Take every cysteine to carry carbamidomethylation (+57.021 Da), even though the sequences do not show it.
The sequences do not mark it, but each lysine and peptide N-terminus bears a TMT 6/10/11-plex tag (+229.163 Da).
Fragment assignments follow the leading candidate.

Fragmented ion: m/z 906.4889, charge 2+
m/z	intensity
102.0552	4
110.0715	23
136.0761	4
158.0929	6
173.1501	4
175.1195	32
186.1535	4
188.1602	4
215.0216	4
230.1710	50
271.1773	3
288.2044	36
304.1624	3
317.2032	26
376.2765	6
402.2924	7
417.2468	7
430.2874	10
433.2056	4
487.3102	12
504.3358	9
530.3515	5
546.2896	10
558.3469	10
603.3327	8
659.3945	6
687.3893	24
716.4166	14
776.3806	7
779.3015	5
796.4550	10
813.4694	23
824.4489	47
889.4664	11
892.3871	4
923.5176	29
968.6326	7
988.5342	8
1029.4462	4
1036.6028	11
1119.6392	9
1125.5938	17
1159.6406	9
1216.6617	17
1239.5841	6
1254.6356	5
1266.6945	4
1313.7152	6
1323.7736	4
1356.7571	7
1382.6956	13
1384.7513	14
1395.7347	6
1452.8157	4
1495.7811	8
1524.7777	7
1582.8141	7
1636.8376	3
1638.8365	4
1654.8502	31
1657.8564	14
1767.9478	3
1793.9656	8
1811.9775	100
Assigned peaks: 175.1195 = y1 +R, 288.2044 = y2 +L, 417.2468 = y3 +E, 546.2896 = y4 +E, 776.3806 = y6 +TE, 889.4664 = y7 +I, 988.5342 = y8 +V, 1125.5938 = y9 +H, 1254.6356 = y10 +E, 1382.6956 = y12 +GA, 1495.7811 = y13 +L, 317.2032 = b1 +S, 430.2874 = b2 +L, 487.3102 = b3 +G, 558.3469 = b4 +A, 687.3893 = b5 +E, 824.4489 = b6 +H, 923.5176 = b7 +V, 1036.6028 = b8 +I, 1266.6945 = b10 +TE, 1395.7347 = b11 +E, 1524.7777 = b12 +E, 158.0929 = y1-17, 271.1773 = y2-17, 1119.6392 = b9-18, 402.2924 = a2, 530.3515 = a4, 659.3945 = a5, 796.4550 = a6, 1811.9775 = p, 102.0552 = immonium E, 110.0715 = immonium H, 230.1710 = whole tag
Top hit: SLGAEHVITEEELR - 99%
Mods: only the fixed ones
Molecular formula: C75[13C]4H131N20[15N]O27
Monoisotopic mass: 1810.9628 Da
Cleavages seen: 12 of 13
Measured neutral mass: 1810.963 Da
Residues whose order the peaks leave open: T9-E10

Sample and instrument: Material from Homo sapiens was analysed. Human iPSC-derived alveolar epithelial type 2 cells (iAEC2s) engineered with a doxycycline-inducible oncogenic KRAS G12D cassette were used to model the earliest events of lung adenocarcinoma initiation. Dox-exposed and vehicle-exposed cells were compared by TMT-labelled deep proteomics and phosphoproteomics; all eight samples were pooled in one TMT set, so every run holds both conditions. Sample details: strain: iPSC line with NKX2-1 GFP and SFTPC tdTomato reporters; material: iPSC-derived alveolar epithelial type 2 cells; genotype: doxycycline-inducible KRAS G12D in AAVS1; extract: whole proteome; tmt mix: doxycycline vs vehicle. The digesting enzyme was trypsin. Run on Q Exactive HF-X. Processing: isotope clusters collapsed and converted to charge 1; other peaks left as measured.